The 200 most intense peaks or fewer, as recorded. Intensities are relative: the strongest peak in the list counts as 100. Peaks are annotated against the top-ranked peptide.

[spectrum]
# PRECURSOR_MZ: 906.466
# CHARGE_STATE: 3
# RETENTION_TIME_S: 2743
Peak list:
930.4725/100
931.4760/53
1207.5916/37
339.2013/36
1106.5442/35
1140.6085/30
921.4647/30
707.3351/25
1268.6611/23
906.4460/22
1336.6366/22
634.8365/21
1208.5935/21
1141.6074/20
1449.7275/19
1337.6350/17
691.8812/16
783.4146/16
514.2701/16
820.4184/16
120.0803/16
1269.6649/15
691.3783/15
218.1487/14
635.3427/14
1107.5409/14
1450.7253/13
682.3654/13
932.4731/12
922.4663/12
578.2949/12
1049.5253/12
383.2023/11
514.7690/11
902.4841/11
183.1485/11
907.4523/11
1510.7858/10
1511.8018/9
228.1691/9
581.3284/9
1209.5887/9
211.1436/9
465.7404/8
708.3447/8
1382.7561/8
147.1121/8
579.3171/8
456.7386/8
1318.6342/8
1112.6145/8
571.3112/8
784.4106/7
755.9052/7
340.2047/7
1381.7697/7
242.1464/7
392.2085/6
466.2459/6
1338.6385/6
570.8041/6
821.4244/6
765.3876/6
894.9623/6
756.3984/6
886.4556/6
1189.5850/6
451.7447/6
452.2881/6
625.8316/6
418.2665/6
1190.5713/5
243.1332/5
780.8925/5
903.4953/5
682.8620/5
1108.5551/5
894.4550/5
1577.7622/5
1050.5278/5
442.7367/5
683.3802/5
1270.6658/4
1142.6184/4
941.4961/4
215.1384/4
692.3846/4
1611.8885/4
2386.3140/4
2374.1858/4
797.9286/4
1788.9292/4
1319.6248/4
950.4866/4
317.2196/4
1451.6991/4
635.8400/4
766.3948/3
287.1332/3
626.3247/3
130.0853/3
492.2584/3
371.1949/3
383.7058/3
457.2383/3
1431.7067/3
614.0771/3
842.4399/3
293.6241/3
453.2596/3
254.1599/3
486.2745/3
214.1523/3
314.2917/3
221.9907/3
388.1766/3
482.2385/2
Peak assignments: 147.1121 = y1 +K; 218.1487 = y2 +A; 317.2196 = y3 +V; 418.2665 = y4 +T; 578.2949 = y5 +C[Carbamidomethyl]; 707.3351 = y6 +E; 820.4184 = y7 +I; 921.4647 = y8 +T; 1049.5253 = y9 +Q; 1106.5442 = y10 +G; 1207.5916 = y11 +T; 1336.6366 = y12 +E; 1449.7275 = y13 +L; 1577.7622 = y14 +Q; 894.4550 = y16^2 +PL; 254.1599 = b2 +RP; 453.2596 = b4 +AQ; 682.3654 = b6 +TQ; 783.4146 = b7 +T; 392.2085 = b7^2; 930.4725 = b8 +F; 465.7404 = b8^2; 514.2701 = b9^2 +P; 1140.6085 = b10 +L; 570.8041 = b10^2; 1268.6611 = b11 +Q; 634.8365 = b11^2; 1381.7697 = b12 +L; 691.3783 = b12^2; 1510.7858 = b13 +E; 755.9052 = b13^2; 130.0853 = y1-NH3; 1189.5850 = y11-H2O; 1190.5713 = y11-NH3; 1318.6342 = y12-H2O; 1431.7067 = y13-H2O; 765.3876 = b7-H2O; 383.2023 = b7-H2O^2; 456.7386 = b8-H2O^2; 625.8316 = b11-H2O^2; 626.3247 = b11-NH3^2; 902.4841 = a8; 1112.6145 = a10; 183.1485 = int(PL-CO); 211.1436 = int(PL); 214.1523 = int(LQ-CO); 215.1384 = int(TI); 242.1464 = int(LQ); 243.1332 = int(LE); 287.1332 = int(TGQ); 339.2013 = int(PLQ); 581.3284 = int(PLQLE); 120.0803 = imm F; 340.2047 = int(PLQ)+i; 383.7058 = b7-H2O^2+i; 457.2383 = b8-H2O^2+i; 466.2459 = b8^2+i; 514.7690 = b9^2+i; 571.3112 = b10^2+i; 635.3427 = b11^2+i; 635.8400 = b11^2+2i; 691.8812 = b12^2+i; 692.3846 = b12^2+2i; 708.3447 = y6+i; 766.3948 = b7-H2O+i; 784.4106 = b7+i; 821.4244 = y7+i; 894.9623 = y16^2+i; 903.4953 = a8+i; 922.4663 = y8+i; 931.4760 = b8+i; 932.4731 = b8+2i; 1050.5278 = y9+i; 1107.5409 = y10+i; 1141.6074 = b10+i; 1142.6184 = b10+2i; 1208.5935 = y11+i; 1209.5887 = y11+2i; 1269.6649 = b11+i; 1270.6658 = b11+2i; 1337.6350 = y12+i; 1338.6385 = y12+2i; 1450.7253 = y13+i; 1511.8018 = b13+i
Top hit: RPAQTQTFPLQLETGQTIEC[Carbamidomethyl]TVAK 99%
Elemental formula: C117H193N33O39S | Intensity explained: 86% | Bond coverage: 20 of 23 | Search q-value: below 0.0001 | Precursor neutral mass: 2716.376 Da

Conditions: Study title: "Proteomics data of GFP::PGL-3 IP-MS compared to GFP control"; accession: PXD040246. In terms of species, the sample is from Caenorhabditis elegans. Sample conditions: material: embryos; treatment: heat stress (26 °C); extract: GFP-Trap immunoprecipitation. Protease: trypsin. Fragmentation by HCD; spectra measured on Orbitrap Exploris 480.